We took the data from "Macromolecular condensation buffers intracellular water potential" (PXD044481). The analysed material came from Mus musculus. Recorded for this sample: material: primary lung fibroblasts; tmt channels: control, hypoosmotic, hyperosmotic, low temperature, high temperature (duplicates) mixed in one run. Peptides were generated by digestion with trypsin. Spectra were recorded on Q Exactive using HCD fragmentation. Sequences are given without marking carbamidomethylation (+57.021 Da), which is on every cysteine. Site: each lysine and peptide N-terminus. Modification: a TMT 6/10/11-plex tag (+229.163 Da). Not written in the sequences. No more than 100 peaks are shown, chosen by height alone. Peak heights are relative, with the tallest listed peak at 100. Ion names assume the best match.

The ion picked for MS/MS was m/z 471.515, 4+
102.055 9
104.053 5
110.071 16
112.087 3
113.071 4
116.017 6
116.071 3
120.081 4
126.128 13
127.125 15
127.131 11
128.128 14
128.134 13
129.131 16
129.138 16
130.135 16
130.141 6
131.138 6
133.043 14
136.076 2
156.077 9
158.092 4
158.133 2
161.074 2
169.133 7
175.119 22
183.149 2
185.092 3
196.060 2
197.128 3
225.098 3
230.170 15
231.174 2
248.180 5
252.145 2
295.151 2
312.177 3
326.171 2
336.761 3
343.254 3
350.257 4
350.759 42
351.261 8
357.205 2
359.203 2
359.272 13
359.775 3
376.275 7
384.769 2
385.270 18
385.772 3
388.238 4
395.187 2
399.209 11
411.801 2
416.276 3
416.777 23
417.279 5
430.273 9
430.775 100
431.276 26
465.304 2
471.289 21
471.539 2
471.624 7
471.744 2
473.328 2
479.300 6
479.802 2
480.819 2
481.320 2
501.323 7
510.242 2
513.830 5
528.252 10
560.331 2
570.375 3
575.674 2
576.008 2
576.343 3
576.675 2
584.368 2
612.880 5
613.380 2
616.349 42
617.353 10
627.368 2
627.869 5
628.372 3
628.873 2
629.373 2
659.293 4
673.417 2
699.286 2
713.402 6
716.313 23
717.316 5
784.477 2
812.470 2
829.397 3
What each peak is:
mz,ion
102.055,E immonium
104.053,M immonium
110.071,H immonium
112.087,R-NH3 immonium
126.128,tag reporter
127.125,tag reporter
127.131,tag reporter
128.128,tag reporter
128.134,tag reporter
129.131,tag reporter
129.138,tag reporter
130.135,tag reporter
130.141,tag reporter
131.138,tag reporter
133.043,C(cam) immonium
158.092,y1-NH3
175.119,y1
225.098,internal SH
230.170,whole tag
231.174,whole tag iso1
295.151,y2-NH3
312.177,y2
343.254,b1
350.759,b2(2+)
351.261,b2(2+) iso1
395.187,y10(3+)
399.209,y3
430.775,b3(2+)
431.276,b3(2+) iso1
479.300,b4(2+)
479.802,b4(2+) iso1
510.242,y4-H2O
528.252,y4
584.368,b6(2+)
612.880,b7(2+)
613.380,b7(2+) iso1
659.293,y5
699.286,y6-NH3
716.313,y6
717.316,y6 iso1
829.397,y7
Match: IKCPPIGMESHR, 99%
Formula: C76[13C]8H141N21[15N]2O21S2 | Theoretical neutral mass: 1882.0323 Da | Bonds covered: 11 of 11 | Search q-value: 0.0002 | Taxon: Mus musculus | Order taken from the database: none